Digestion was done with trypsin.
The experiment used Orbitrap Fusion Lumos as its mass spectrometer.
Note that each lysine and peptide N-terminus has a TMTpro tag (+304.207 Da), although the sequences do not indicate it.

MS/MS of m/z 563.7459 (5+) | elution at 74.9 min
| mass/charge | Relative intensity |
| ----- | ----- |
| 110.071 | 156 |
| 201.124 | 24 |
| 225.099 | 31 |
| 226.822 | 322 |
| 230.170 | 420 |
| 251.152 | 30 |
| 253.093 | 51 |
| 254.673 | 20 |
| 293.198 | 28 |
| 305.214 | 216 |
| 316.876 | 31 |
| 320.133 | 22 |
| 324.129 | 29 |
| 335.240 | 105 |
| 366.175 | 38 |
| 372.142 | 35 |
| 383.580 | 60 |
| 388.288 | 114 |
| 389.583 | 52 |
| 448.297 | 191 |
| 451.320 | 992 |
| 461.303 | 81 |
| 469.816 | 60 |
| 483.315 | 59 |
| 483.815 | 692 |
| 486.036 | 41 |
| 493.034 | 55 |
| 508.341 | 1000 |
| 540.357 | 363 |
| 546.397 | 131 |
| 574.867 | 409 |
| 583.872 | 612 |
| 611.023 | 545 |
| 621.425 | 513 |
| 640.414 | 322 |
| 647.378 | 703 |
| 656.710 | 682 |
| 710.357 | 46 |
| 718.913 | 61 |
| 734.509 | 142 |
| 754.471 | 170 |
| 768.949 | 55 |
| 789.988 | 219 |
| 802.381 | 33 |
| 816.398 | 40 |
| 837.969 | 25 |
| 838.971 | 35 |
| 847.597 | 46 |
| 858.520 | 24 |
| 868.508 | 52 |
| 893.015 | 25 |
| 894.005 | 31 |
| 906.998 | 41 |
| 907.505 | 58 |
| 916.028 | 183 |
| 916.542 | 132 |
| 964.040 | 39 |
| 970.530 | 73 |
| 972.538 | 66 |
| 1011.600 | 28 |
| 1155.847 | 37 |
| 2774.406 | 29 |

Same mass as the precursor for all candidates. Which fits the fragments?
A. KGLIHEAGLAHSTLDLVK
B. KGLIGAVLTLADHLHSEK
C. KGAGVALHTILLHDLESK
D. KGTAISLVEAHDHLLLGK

The answer is D. Matched ions (b and y): 1 for A, 1 for B, 1 for C and 19 for D.

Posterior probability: 0.99
Peak labels:
- 451.320: y1+
- 508.341: y2+
- 254.673: y2++
- 621.425: y3+
- 734.509: y4+
- 847.597: y5+
- 718.913: y10++
- 868.508: y13++
- 448.297: b3++
- 483.815: b4++
- 540.357: b5++
- 583.872: b6++
- 640.414: b7++
- 754.471: b9++
- 789.988: b10++
- 858.520: b11++
- 916.028: b12++
- 611.023: b12+++
- 656.710: b13+++
- 916.542: y14-NH3++
- 574.867: b6-H2O++
- 201.124: internal-IS
- 225.099: internal-HD-CO
- 251.152: internal-HL
- 253.093: internal-HD
- 324.129: internal-AHD
- 366.175: internal-DHL
- 110.071: imm(H)
- 305.214: whole tag